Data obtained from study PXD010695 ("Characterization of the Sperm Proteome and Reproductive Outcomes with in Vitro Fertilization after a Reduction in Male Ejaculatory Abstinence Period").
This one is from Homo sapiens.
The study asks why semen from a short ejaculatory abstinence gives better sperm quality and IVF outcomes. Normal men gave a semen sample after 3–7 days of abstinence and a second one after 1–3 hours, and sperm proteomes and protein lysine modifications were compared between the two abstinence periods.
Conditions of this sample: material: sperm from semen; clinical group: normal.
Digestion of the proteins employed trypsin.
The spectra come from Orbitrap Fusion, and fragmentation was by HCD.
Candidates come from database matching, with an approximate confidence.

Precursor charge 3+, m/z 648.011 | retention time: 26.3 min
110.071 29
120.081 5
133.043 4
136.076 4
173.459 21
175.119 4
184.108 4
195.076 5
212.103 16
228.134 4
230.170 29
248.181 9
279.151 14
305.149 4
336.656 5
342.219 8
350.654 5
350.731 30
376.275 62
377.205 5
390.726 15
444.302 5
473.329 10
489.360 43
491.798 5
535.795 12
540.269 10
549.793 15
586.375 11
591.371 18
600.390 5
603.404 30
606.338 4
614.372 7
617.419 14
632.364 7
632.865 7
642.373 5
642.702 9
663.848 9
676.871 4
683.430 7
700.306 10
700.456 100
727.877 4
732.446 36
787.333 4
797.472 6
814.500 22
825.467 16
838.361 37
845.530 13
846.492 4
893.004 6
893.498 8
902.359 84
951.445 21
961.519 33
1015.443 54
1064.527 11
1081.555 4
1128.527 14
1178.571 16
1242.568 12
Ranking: {"(tmt)-M(ox)YC(cam)SDLLNPNLK(tmt)": "99%"}
Theoretical neutral mass: 1941.0106 Da; Backbone bonds with an ion: 11 of 11; Protein: Sperm acrosome membrane-associated protein 3 (SPACA3, Q8IXA5); Position in protein: 164-175; Taxon: Homo sapiens
Labelled peaks:
ion	m/z
C(cam) immonium	133.043
Y immonium	136.076
internal-NP-CO	184.108
internal-NP	212.103
internal-LN	228.134
intact tag	230.170
y4-NH3 2+	342.219
y4 2+	350.731
y1	376.275
b1	377.205
y2	489.360
b2	540.269
y3-NH3	586.375
y3	603.404
y4-NH3	683.430
b3	700.306
y4	700.456
b4	787.333
y5-NH3	797.472
y5	814.500
b5-CH4SO	838.361
b5	902.359
b6-CH4SO	951.445
b6	1015.443
b7-CH4SO	1064.527
b7	1128.527
b8-CH4SO	1178.571
b8	1242.568